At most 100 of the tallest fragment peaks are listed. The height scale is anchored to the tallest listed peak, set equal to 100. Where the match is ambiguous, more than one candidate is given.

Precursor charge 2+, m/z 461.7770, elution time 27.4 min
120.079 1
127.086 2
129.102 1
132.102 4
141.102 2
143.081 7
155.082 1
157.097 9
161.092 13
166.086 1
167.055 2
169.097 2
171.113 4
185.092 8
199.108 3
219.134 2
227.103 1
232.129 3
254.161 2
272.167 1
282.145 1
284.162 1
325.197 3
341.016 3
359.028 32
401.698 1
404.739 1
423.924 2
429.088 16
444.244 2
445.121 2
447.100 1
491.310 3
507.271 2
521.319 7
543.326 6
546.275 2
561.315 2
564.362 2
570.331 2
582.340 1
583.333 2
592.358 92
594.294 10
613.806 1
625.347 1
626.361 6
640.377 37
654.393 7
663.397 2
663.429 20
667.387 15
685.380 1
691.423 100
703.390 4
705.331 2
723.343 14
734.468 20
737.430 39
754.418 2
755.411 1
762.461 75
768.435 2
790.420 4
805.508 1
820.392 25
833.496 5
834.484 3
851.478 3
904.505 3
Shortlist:
1. RPAPVAVAAA, very strong
Modifications: none | Calculated monoisotopic mass: 921.5396 Da | Intensity explained: 54% | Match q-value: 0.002 | Source protein: Zinc finger RNA-binding protein (ZFR, Q96KR1) | Position in protein: 91-100 | Protein's organism: Homo sapiens | Neutral mass: 921.539 Da | Order not fixed by the main ion series: R1-P2, P4-V5
Peak annotations:
141.102,int(PA-CO)
143.081,y2-H2O+
161.092,y2+
169.097,int(PA)
171.113,int(VA)
232.129,y3+
254.161,b2+
325.197,b3+
521.319,b5+
564.362,a6+
592.358,b6+
663.429,a7+
691.423,b7+
734.468,a8+
762.461,b8+
805.508,a9+
833.496,b9+

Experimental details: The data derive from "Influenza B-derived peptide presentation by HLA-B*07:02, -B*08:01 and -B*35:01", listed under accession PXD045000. Organism: Homo sapiens. The study identifies influenza B virus peptides presented by HLA-B*07:02, -B*08:01 and -B*35:01, using C1R B-lymphoblastoid cells transfected with each allele, infected with influenza B or left uninfected, and profiling HLA class I immunopeptidomes. This deposit holds the uninfected C1R.B*07:02 and C1R.B*35:01 samples, each split into 9 peptide fraction pools. Experimental condition: strain: C1R.B*07:02; material: B-lymphoblastoid cells; genotype: transfected with HLA-B*07:02; treatment: uninfected; extract: HLA class I peptides immunopurified with W6/32 antibody; fraction: pool 8. The peptides were analyzed without enzymatic digestion. Spectra from Q Exactive.